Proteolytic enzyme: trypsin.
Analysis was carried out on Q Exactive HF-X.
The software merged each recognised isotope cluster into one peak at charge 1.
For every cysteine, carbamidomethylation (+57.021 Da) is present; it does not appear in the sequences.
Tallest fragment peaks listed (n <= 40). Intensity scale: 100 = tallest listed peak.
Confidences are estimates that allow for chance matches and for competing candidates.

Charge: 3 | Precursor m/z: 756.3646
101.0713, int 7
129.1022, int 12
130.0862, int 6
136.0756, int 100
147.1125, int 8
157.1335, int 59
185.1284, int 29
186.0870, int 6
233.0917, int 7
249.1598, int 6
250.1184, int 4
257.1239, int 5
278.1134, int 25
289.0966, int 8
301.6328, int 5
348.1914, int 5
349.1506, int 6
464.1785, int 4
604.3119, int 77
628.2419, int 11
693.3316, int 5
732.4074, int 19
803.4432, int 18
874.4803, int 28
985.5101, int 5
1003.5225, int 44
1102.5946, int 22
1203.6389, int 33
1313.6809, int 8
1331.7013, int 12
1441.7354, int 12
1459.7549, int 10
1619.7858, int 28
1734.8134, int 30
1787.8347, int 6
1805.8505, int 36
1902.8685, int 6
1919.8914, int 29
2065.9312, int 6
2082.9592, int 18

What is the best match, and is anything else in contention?
ALYNADCQQTVEAAKPCSLK, confident, 99%

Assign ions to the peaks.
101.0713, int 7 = imm. Q
129.1022, int 12 = y1-H2O
130.0862, int 6 = y1-NH3
136.0756, int 100 = imm. Y
147.1125, int 8 = y1
157.1335, int 59 = a2
185.1284, int 29 = b2
186.0870, int 6 = int(NA)
233.0917, int 7 = ?
249.1598, int 6 = ?
250.1184, int 4 = int(YN-CO)
257.1239, int 5 = int(QQ)
278.1134, int 25 = int(YN)
289.0966, int 8 = int(CQ)
301.6328, int 5 = ?
348.1914, int 5 = b3
349.1506, int 6 = int(YNA)
464.1785, int 4 = int(YNAD)
604.3119, int 77 = y5
628.2419, int 11 = ?
693.3316, int 5 = ?
732.4074, int 19 = y6
803.4432, int 18 = y7
874.4803, int 28 = y8
985.5101, int 5 = y9-H2O
1003.5225, int 44 = y9
1102.5946, int 22 = y10
1203.6389, int 33 = y11
1313.6809, int 8 = y12-H2O
1331.7013, int 12 = y12
1441.7354, int 12 = y13-H2O
1459.7549, int 10 = y13
1619.7858, int 28 = y14
1734.8134, int 30 = y15
1787.8347, int 6 = y16-H2O
1805.8505, int 36 = y16
1902.8685, int 6 = ?
1919.8914, int 29 = y17
2065.9312, int 6 = y18-NH3
2082.9592, int 18 = y18

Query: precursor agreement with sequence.
Calculated m/z 756.3647 implies an error of -0.1 ppm.